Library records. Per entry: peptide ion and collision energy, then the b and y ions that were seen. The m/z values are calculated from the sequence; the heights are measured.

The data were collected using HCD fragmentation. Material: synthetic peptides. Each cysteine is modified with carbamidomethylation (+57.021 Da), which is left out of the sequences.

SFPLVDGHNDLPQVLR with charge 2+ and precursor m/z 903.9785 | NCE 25
175.119 | 5 "y1"
235.108 | 2 "b2"
288.203 | 3 "y2"
332.160 | 6 "b3"
387.271 | 2 "y3"
445.245 | 6 "b4"
515.330 | 1 "y4"
544.313 | 4 "b5"
546.301 | 2 "y9^2"
574.812 | 3 "y10^2"
612.383 | 18 "y5"
632.326 | 5 "y11^2"
659.340 | 2 "b6"
681.860 | 6 "y12^2"
710.846 | 1 "b13^2"
716.361 | 1 "b7"
725.467 | 12 "y6"
738.402 | 1 "y13^2"
760.381 | 1 "b14^2"
786.928 | 100 "y14^2"
840.494 | 4 "y7"
853.420 | 4 "b8"
860.462 | 2 "y15^2"
954.537 | 8 "y8"
967.463 | 2 "b9"
1082.490 | 6 "b10"
1091.596 | 4 "y9"
1148.617 | 10 "y10"
1195.574 | 7 "b11"
1263.644 | 15 "y11"
1362.712 | 5 "y12"
1420.686 | 1 "b13"
1475.797 | 2 "y13"
1519.754 | 1 "b14"
1572.849 | 2 "y14"
1632.838 | 2 "b15"

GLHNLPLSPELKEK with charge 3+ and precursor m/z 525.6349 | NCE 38
147.113 | 18 "y1"
171.113 | 3 "b2"
268.153 | 2 "b5^2"
276.155 | 23 "y2"
308.172 | 37 "b3"
316.679 | 69 "b6^2"
372.219 | 66 "y6^2"
373.221 | 7 "b7^2"
404.250 | 36 "y3"
415.735 | 11 "y7^2"
416.737 | 2 "b8^2"
422.215 | 58 "b4"
472.277 | 2 "y8^2"
517.334 | 49 "y4"
520.803 | 1 "y9^2"
535.299 | 100 "b5"
586.327 | 1 "b11^2"
632.352 | 22 "b6"
646.377 | 38 "y5"
743.430 | 87 "y6"
745.436 | 22 "b7"
830.462 | 35 "y7"
832.468 | 8 "b8"
943.546 | 6 "y8"
1040.599 | 4 "y9"

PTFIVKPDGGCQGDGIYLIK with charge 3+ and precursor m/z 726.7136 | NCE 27
147.113 | 15 "y1"
199.108 | 52 "b2"
260.197 | 16 "y2"
346.176 | 25 "b3"
373.281 | 10 "y3"
449.755 | 2 "b8^2"
459.260 | 24 "b4"
503.782 | 3 "y9^2"
536.344 | 17 "y4"
558.329 | 17 "b5"
583.797 | 4 "y10^2"
586.792 | 4 "b11^2"
612.308 | 3 "y11^2"
650.821 | 5 "b12^2"
679.332 | 2 "b13^2"
686.424 | 4 "b6"
706.450 | 22 "y6"
736.846 | 3 "b14^2"
746.859 | 37 "y14^2"
765.356 | 9 "b15^2"
810.906 | 36 "y15^2"
821.477 | 8 "y7"
821.898 | 8 "b16^2"
860.440 | 43 "y16^2"
878.498 | 37 "y8"
898.503 | 2 "b8"
903.430 | 5 "b17^2"
916.982 | 37 "y17^2"
955.525 | 3 "b9"
959.972 | 2 "b18^2"
990.517 | 100 "y18^2"
1006.557 | 12 "y9"
1012.546 | 5 "b10"
1041.040 | 43 "y19^2"
1166.587 | 2 "y10"
1172.577 | 5 "b11"
1223.609 | 3 "y11"
1280.630 | 10 "y12"
1300.635 | 2 "b12"
1492.710 | 33 "y14"
1620.805 | 2 "y15"

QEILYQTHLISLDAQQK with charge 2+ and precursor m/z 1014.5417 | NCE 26
147.113 | 6 "y1"
258.108 | 28 "b2"
275.171 | 22 "y2"
371.193 | 44 "b3"
403.230 | 13 "y3"
474.267 | 86 "y4"
484.277 | 27 "b4"
589.294 | 46 "y5"
647.340 | 13 "b5"
691.375 | 4 "y12^2"
702.378 | 19 "y6"
772.907 | 23 "y13^2"
775.398 | 14 "b6"
777.912 | 5 "b13^2"
789.410 | 100 "y7"
813.430 | 5 "b14^2"
829.449 | 41 "y14^2"
876.446 | 13 "b7"
877.460 | 10 "b15^2"
885.991 | 54 "y15^2"
902.494 | 54 "y8"
941.489 | 15 "b16^2"
950.512 | 9 "y16^2"
1013.505 | 17 "b8"
1126.589 | 29 "b9"
1152.637 | 47 "y10"
1239.673 | 44 "b10"
1253.685 | 47 "y11"
1326.705 | 7 "b11"
1381.743 | 32 "y12"
1439.789 | 7 "b12"
1544.807 | 19 "y13"
1554.816 | 18 "b13"
1625.853 | 5 "b14"
1657.891 | 7 "y14"
1753.912 | 5 "b15"